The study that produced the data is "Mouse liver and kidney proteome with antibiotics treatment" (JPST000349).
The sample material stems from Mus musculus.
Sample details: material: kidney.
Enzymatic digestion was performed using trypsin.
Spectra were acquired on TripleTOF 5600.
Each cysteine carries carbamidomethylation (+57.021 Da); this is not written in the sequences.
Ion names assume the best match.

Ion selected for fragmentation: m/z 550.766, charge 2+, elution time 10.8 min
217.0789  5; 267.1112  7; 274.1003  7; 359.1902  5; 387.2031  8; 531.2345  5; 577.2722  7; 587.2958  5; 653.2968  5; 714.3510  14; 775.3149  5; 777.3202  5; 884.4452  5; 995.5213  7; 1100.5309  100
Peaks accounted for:
y5 577.27
y6 714.35
y8 884.45
b2 217.08
b3 274.10
b6 653.30
y3-H2O 359.19
Best match: SEGIHEATEK
Assignment confidence: near certain
Next best: none
Elemental formula: C45H73N13O19
Monoisotopic mass: 1099.5146 Da
Matched intensity: 25%
Backbone bonds with an ion: 5 of 9
Source protein: Solute carrier family 15 member 2 (Slc15a2, Q9ES07)
Observed mass: 1099.517 Da
Order not fixed by the main ion series: S1-E2, A7-K10